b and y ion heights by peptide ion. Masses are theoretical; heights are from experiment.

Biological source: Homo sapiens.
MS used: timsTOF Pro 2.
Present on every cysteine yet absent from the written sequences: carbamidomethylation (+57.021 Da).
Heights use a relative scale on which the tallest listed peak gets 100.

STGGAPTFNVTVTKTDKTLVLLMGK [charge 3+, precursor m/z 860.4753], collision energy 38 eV
mz=303.130; y=24; annotation=b4
mz=374.167; y=44; annotation=b5
mz=448.259; y=55; annotation=y4
mz=501.823; y=62; annotation=y9(2+)
mz=561.343; y=13; annotation=y5
mz=660.411; y=30; annotation=y6
mz=673.907; y=38; annotation=y12(2+)
mz=719.336; y=43; annotation=b8
mz=773.495; y=30; annotation=y7
mz=824.489; y=99; annotation=y15(2+)
mz=874.543; y=57; annotation=y8
mz=931.045; y=26; annotation=y17(2+)
mz=960.507; y=51; annotation=b19(2+)
mz=1002.638; y=69; annotation=y9
mz=1055.103; y=28; annotation=y19(2+)
mz=1103.629; y=100; annotation=y20(2+)
mz=1117.665; y=30; annotation=y10
mz=1139.148; y=13; annotation=y21(2+)
mz=1167.659; y=13; annotation=y22(2+)
mz=1196.169; y=58; annotation=y23(2+)
mz=1447.855; y=29; annotation=y13

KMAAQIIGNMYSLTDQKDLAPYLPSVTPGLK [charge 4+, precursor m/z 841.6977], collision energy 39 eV
mz=317.218; y=25; annotation=y3
mz=331.180; y=16; annotation=b3
mz=399.740; y=60; annotation=y8(2+)
mz=414.271; y=33; annotation=y4
mz=456.282; y=15; annotation=y9(2+)
mz=515.319; y=13; annotation=y5
mz=529.778; y=29; annotation=b10(2+)
mz=530.276; y=12; annotation=b5
mz=586.340; y=27; annotation=y11(2+)
mz=614.387; y=6; annotation=y6
mz=643.360; y=14; annotation=b6
mz=701.419; y=25; annotation=y7
mz=756.444; y=27; annotation=b7
mz=798.472; y=100; annotation=y8
mz=863.991; y=22; annotation=y16(2+)
mz=911.556; y=27; annotation=y9
mz=921.504; y=22; annotation=y17(2+)
mz=927.508; y=6; annotation=b9
mz=972.028; y=7; annotation=y18(2+)
mz=1004.995; y=19; annotation=b18(2+)
mz=1058.549; y=12; annotation=b10
mz=1061.537; y=38; annotation=b19(2+)
mz=1074.619; y=7; annotation=y10
mz=1097.056; y=46; annotation=b20(2+)
mz=1145.582; y=29; annotation=b21(2+)
mz=1153.618; y=17; annotation=y21(2+)
mz=1171.672; y=24; annotation=y11
mz=1221.612; y=23; annotation=b11
mz=1227.114; y=34; annotation=b22(2+)
mz=1308.644; y=15; annotation=b12
mz=1470.820; y=8; annotation=y14
mz=1481.783; y=14; annotation=y27(2+)

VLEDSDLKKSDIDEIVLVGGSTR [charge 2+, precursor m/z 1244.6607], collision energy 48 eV
mz=477.242; y=72; annotation=y5
mz=659.288; y=100; annotation=b6
mz=1028.562; y=53; annotation=b9
mz=1373.727; y=21; annotation=y13
mz=1460.759; y=83; annotation=y14

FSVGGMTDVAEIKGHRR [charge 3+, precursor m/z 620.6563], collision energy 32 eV
mz=525.300; y=39; annotation=y4
mz=533.317; y=100; annotation=y9(2+)
mz=579.260; y=41; annotation=b6
mz=590.831; y=23; annotation=y10(2+)
mz=735.386; y=61; annotation=y13(2+)
mz=763.896; y=65; annotation=y14(2+)
mz=813.431; y=23; annotation=y15(2+)
mz=856.947; y=42; annotation=y16(2+)

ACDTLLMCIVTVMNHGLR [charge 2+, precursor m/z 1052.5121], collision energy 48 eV
mz=288.203; y=75; annotation=y2
mz=345.224; y=41; annotation=y3
mz=347.102; y=19; annotation=b3
mz=448.150; y=100; annotation=b4
mz=482.283; y=19; annotation=y4
mz=561.234; y=46; annotation=b5
mz=596.326; y=100; annotation=y5
mz=674.318; y=37; annotation=b6
mz=727.367; y=66; annotation=y6
mz=805.358; y=34; annotation=b7
mz=826.435; y=19; annotation=y7
mz=927.483; y=69; annotation=y8
mz=1026.551; y=97; annotation=y9
mz=1139.635; y=17; annotation=y10
mz=1299.666; y=34; annotation=y11
mz=1430.707; y=20; annotation=y12
mz=1508.698; y=37; annotation=b13
mz=1543.791; y=19; annotation=y13

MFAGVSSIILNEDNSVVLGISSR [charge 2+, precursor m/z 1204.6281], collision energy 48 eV
mz=349.183; y=100; annotation=y3
mz=462.267; y=94; annotation=y4
mz=506.243; y=66; annotation=b5
mz=519.289; y=25; annotation=y5
mz=593.275; y=59; annotation=b6
mz=632.373; y=82; annotation=y6
mz=731.441; y=27; annotation=y7
mz=793.391; y=27; annotation=b8
mz=830.509; y=17; annotation=y8
mz=906.475; y=28; annotation=b9
mz=917.541; y=25; annotation=y9
mz=1019.559; y=25; annotation=b10
mz=1031.584; y=31; annotation=y10
mz=1133.602; y=13; annotation=b11
mz=1146.611; y=86; annotation=y11
mz=1275.654; y=13; annotation=y12
mz=1377.672; y=31; annotation=b13
mz=1389.697; y=12; annotation=y13
mz=1502.781; y=49; annotation=y14
mz=1615.865; y=27; annotation=y15

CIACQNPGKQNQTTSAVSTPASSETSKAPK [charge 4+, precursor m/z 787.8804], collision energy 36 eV
mz=274.122; y=57; annotation=b2
mz=345.159; y=31; annotation=b3
mz=551.791; y=69; annotation=y11(2+)
mz=602.314; y=100; annotation=y12(2+)
mz=633.248; y=14; annotation=b5
mz=636.285; y=16; annotation=b11(2+)
mz=700.314; y=73; annotation=b12(2+)
mz=730.883; y=69; annotation=y15(2+)
mz=747.291; y=43; annotation=b6
mz=760.420; y=80; annotation=y7
mz=774.399; y=30; annotation=y16(2+)
mz=847.452; y=17; annotation=y8
mz=875.447; y=74; annotation=y18(2+)
mz=934.484; y=46; annotation=y9
mz=939.476; y=81; annotation=y19(2+)
mz=1005.521; y=14; annotation=y10
mz=1102.574; y=16; annotation=y11
mz=1201.612; y=46; annotation=y24(2+)
mz=1203.622; y=33; annotation=y12
mz=1290.654; y=40; annotation=y13

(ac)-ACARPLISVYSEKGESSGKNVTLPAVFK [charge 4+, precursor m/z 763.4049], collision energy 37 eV
mz=251.116; y=28; annotation=b4(2+)
mz=274.086; y=13; annotation=b2
mz=294.181; y=52; annotation=y2
mz=356.184; y=13; annotation=b6(2+)
mz=393.250; y=33; annotation=y3
mz=412.726; y=30; annotation=b7(2+)
mz=437.773; y=35; annotation=y8(2+)
mz=456.242; y=25; annotation=b8(2+)
mz=464.287; y=8; annotation=y4
mz=494.795; y=27; annotation=y9(2+)
mz=501.224; y=20; annotation=b4
mz=558.842; y=36; annotation=y10(2+)
mz=561.340; y=49; annotation=y5
mz=587.308; y=25; annotation=b10(2+)
mz=587.353; y=6; annotation=y11(2+)
mz=674.385; y=29; annotation=y13(2+)
mz=674.424; y=14; annotation=y6
mz=711.361; y=16; annotation=b6
mz=759.393; y=100; annotation=b13(2+)
mz=767.417; y=34; annotation=y15(2+)
mz=775.471; y=45; annotation=y7
mz=787.903; y=6; annotation=b14(2+)
mz=824.445; y=19; annotation=b7
mz=831.465; y=6; annotation=y16(2+)
mz=874.540; y=28; annotation=y8
mz=895.941; y=33; annotation=b16(2+)
mz=911.477; y=19; annotation=b8
mz=939.457; y=15; annotation=b17(2+)
mz=939.502; y=24; annotation=y18(2+)
mz=967.967; y=7; annotation=b18(2+)
mz=988.583; y=29; annotation=y9
mz=1010.545; y=25; annotation=b9
mz=1021.034; y=28; annotation=y19(2+)
mz=1032.015; y=41; annotation=b19(2+)
mz=1089.036; y=29; annotation=b20(2+)
mz=1114.084; y=6; annotation=y21(2+)
mz=1138.571; y=7; annotation=b21(2+)
mz=1173.609; y=30; annotation=b10
mz=1245.636; y=6; annotation=b23(2+)
mz=1260.641; y=6; annotation=b11
mz=1329.681; y=15; annotation=b25(2+)
mz=1389.683; y=6; annotation=b12
mz=1533.827; y=6; annotation=y15

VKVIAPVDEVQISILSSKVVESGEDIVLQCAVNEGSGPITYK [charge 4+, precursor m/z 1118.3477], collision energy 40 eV
mz=310.176; y=97; annotation=y2
mz=311.184; y=32; annotation=y5(2+)
mz=411.224; y=17; annotation=y3
mz=533.264; y=14; annotation=y10(2+)
mz=621.361; y=15; annotation=y5
mz=678.382; y=75; annotation=y6
mz=746.443; y=100; annotation=b14(2+)
mz=762.362; y=70; annotation=y14(2+)
mz=765.414; y=15; annotation=y7
mz=822.436; y=52; annotation=y8
mz=1053.133; y=37; annotation=b20(2+)
mz=1065.521; y=37; annotation=y10
mz=1235.627; y=20; annotation=y12
mz=1395.657; y=32; annotation=y13
mz=1474.334; y=63; annotation=b28(2+)
mz=1490.253; y=17; annotation=y28(2+)
mz=1523.716; y=30; annotation=y14
mz=1538.363; y=28; annotation=b29(2+)
mz=1618.378; y=85; annotation=b30(2+)